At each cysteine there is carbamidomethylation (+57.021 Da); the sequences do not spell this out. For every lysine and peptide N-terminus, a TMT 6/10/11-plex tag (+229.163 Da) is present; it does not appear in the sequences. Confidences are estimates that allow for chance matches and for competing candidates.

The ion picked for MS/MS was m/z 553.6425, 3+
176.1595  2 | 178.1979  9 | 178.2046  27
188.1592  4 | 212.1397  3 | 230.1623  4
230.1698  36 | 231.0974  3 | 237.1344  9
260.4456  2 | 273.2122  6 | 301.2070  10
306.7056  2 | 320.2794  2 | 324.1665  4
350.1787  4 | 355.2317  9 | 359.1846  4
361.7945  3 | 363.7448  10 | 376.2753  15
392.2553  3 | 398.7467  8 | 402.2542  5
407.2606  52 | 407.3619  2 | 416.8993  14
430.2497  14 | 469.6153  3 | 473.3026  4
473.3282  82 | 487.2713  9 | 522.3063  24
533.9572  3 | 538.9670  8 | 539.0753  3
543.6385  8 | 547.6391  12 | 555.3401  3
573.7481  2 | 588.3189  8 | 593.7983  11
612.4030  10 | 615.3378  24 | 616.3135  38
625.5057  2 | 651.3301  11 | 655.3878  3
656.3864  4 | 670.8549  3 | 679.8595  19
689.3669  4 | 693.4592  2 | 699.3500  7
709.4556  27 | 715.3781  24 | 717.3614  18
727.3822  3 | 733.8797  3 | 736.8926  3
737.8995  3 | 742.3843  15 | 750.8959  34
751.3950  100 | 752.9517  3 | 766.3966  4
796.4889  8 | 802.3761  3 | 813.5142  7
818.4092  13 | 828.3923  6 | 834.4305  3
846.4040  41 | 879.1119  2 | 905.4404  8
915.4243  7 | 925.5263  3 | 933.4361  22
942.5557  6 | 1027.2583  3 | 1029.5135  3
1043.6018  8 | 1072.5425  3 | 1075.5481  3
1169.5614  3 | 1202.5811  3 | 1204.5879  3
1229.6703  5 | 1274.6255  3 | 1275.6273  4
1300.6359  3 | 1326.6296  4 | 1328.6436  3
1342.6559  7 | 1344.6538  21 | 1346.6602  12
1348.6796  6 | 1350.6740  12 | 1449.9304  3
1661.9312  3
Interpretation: AEGETESPRPK
Match probability: 0.99
Molecular formula: C65[13C]8H121N17[15N]2O24
Mass error: +0.9 ppm
Share of listed intensity explained: 57%
Bond coverage: 9 of 10
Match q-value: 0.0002
Source protein: Insulin-induced gene 2 protein (Insig2, Q91WG1)
Precursor neutral mass: 1657.906 Da
Peak labels:
230.1698 → whole tag
231.0974 → int ET
273.2122 → a(1)
301.2070 → b(1)
306.7056 → y(3)-NH3++
355.2317 → y(4)-NH3++
363.7448 → y(4)++
376.2753 → y(1)
398.7467 → y(5)-NH3++
402.2542 → a(2)
407.2606 → y(5)++
430.2497 → b(2)
473.3282 → y(2)
487.2713 → b(3)
522.3063 → y(7)++
547.6391 → prec-H2O+++
588.3189 → a(4)
593.7983 → b(9)++
612.4030 → y(3)-NH3
615.3378 → y(9)++
616.3135 → b(4)
670.8549 → y(10)-H2O++
679.8595 → y(10)++
689.3669 → a(5)
699.3500 → b(5)-H2O
709.4556 → y(4)-NH3
717.3614 → b(5)
796.4889 → y(5)-NH3
813.5142 → y(5)
818.4092 → a(6)
828.3923 → b(6)-H2O
846.4040 → b(6)
905.4404 → a(7)
915.4243 → b(7)-H2O
925.5263 → y(6)-NH3
933.4361 → b(7)
942.5557 → y(6)
1043.6018 → y(7)
1169.5614 → b(9)-NH3
1229.6703 → y(9)

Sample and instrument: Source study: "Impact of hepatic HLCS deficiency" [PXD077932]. The sample originates from Mus musculus. Sample details: run type: fraction series; material: liver; genotype: Hlcs floxed; time: 24 h fasted; tmt mix: eGFP-injected control and iCre-injected Hlcs liver knockout; fraction: 12. The protease used was trypsin. Mass spectrometer Orbitrap Fusion Lumos, fragmentation HCD.